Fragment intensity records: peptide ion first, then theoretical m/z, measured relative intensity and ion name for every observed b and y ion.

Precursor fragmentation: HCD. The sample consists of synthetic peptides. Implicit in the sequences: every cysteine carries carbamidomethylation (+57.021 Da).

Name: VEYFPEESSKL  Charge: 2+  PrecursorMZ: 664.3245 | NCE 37
132.102 20 y1+
229.118 999 b2+
260.197 100 y2+
347.229 60 y3+
392.182 160 b3+
395.203 140 y7++
434.261 120 y4+
468.737 20 y8++
563.304 140 y5+
692.346 80 y6+
789.399 689 y7+
936.467 160 y8+
1099.531 80 y9+
1228.573 20 y10+

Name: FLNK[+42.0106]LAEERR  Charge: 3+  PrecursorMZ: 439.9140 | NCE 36
166.114 40 y2++
175.119 370 y1+
230.635 90 y3++
261.160 60 b2+
330.675 100 y5++
331.220 160 y2+
387.217 150 y6++
460.263 80 y3+
472.270 260 y7++
529.291 999 y8++
585.833 480 y9++
660.342 90 y5+
773.426 60 y6+

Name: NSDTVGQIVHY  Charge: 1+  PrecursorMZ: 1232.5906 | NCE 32
319.140 999 y2+
418.157 260 b4+
418.208 250 y3+
517.225 190 b5+
531.293 220 y4+
659.351 110 y5+
702.305 340 b7+
716.373 320 y6+
815.389 480 b8+
914.458 140 b9+
916.489 200 y8+
1051.517 360 b10+

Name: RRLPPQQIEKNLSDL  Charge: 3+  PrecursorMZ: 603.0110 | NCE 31
132.102 333 y1+
247.129 500 y2+
334.161 166 y3+
438.762 166 b7++
559.825 666 b9++
623.873 999 b10++
680.894 666 b11++
737.436 500 b12++
780.952 333 b13++
838.466 333 b14++

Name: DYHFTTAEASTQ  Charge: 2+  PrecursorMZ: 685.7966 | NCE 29
147.076 999 y1+
248.124 729 y2+
335.156 110 y3+
406.193 50 y4+
416.156 390 b3+
418.682 20 b7++
483.204 110 b8++
518.722 70 b9++
535.236 60 y5+
562.238 30 b10++
563.225 260 b4+
664.273 190 b5+
765.320 140 b6+
808.368 30 y8+
836.357 210 b7+
965.400 529 b8+
1036.437 460 b9+
1123.469 140 b10+
1224.517 20 b11+

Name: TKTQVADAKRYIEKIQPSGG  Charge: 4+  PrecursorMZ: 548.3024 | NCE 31
133.061 434 y2+
220.093 130 y3+
230.150 478 b2+
279.666 43 b5++
317.146 695 y4+
459.256 261 b4+
482.940 434 y13+++
521.283 43 y14+++
544.962 87 y15+++
558.325 174 b5+
577.984 87 y16+++
582.668 87 b15+++
624.341 130 y11++
625.355 130 b16+++
629.362 130 b6+
654.353 999 y18+++
686.383 130 y7+
686.716 130 b18+++
688.388 87 y12++
697.052 174 y19+++
723.907 217 y13++
744.389 304 b7+
781.420 565 y14++
815.426 87 y8+
816.939 565 y15++
866.473 478 y16++